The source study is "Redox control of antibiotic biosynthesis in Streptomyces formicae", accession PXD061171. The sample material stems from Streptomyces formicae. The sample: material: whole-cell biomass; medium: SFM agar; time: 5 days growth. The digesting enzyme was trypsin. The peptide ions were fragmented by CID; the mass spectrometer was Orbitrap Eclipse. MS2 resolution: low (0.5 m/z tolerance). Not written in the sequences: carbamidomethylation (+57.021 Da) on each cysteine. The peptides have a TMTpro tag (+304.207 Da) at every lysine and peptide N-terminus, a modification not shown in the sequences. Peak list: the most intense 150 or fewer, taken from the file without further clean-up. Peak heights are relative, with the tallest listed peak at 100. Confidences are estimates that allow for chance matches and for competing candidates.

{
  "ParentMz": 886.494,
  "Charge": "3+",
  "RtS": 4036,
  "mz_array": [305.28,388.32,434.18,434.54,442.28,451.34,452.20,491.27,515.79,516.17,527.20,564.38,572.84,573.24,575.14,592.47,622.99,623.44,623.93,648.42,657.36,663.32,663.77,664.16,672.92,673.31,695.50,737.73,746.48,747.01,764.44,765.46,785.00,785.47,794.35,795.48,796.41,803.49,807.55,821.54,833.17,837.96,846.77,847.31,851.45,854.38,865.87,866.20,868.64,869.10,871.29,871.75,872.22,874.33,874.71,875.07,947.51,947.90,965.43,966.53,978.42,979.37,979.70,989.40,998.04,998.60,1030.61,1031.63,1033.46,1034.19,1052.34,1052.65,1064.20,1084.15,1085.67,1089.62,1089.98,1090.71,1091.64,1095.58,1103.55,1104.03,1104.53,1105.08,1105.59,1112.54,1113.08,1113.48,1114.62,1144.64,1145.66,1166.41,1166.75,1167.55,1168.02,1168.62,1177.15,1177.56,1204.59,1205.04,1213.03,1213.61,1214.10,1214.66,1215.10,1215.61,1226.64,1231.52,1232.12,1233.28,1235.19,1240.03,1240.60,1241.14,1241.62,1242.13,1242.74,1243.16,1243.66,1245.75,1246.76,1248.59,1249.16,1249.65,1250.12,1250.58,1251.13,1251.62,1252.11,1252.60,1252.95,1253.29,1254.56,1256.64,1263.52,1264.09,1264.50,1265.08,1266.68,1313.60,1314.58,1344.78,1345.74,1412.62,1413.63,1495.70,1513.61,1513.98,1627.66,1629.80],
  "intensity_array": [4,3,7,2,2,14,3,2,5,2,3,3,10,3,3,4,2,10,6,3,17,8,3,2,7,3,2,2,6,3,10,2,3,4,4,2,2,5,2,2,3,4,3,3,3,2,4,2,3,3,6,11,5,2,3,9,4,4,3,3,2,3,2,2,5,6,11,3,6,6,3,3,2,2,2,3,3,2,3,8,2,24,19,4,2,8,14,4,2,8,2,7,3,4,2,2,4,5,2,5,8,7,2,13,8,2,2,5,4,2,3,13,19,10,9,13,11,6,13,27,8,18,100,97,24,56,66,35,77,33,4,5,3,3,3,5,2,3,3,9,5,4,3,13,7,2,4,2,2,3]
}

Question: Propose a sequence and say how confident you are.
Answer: EGTATSNSNFVTNFKK - almost certain

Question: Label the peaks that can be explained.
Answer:
m/z 451.34: y1
m/z 452.20: y1+i
m/z 491.27: b2
m/z 572.84: y4²⁺
m/z 623.44: y5²⁺
m/z 657.36: b10²⁺
m/z 663.32: b4
m/z 764.44: b5
m/z 765.46: b5+i
m/z 851.45: b6
m/z 965.43: b7
m/z 966.53: b7+i
m/z 1030.61: y3
m/z 1031.63: y3+i
m/z 1052.34: b8
m/z 1104.53: b15²⁺
m/z 1113.08: y15²⁺
m/z 1144.64: y4
m/z 1145.66: y4+i
m/z 1166.41: b9
m/z 1245.75: y5
m/z 1246.76: y5+i
m/z 1313.60: b10
m/z 1314.58: b10+i
m/z 1344.78: y6
m/z 1345.74: y6+i
m/z 1412.62: b11
m/z 1413.63: b11+i
m/z 1513.61: b12
m/z 1627.66: b13